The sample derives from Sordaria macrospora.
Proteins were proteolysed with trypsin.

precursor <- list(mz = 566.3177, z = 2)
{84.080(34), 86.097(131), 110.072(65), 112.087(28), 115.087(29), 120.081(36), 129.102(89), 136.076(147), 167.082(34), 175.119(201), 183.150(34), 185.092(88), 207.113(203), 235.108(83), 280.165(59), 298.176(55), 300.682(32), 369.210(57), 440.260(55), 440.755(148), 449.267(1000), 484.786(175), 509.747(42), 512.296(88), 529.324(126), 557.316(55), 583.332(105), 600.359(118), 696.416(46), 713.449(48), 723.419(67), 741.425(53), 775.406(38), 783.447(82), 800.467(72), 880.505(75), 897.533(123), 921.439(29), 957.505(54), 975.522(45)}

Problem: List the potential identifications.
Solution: YAPSIAPTRR (99%)

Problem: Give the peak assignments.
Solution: 449.267 [y8^2+] | 207.113 [a2] | 175.119 [y1] | 484.786 [y9^2+] | 440.755 [y8-NH3^2+] | 136.076 [imm. Y] | 86.097 [imm. L/I] | 529.324 [y4] | 897.533 [y8] | 600.359 [y5] | 583.332 [y5-NH3] | 185.092 [int(PS)] | 512.296 [y4-NH3] | 235.108 [b2] | 783.447 [y7-NH3] | 880.505 [y8-NH3] | 800.467 [y7] | 280.165 [int(PSI-H2O)] | 298.176 [int(PSI)] | 557.316 [parent-H2O^2+] | 440.260 [y8-H2O^2+] | 957.505 [b9] | 713.449 [y6] | 696.416 [y6-NH3] | 167.082 [int(PS-H2O)] | 300.682 [y5^2+] | 112.087 [imm. R-NH3]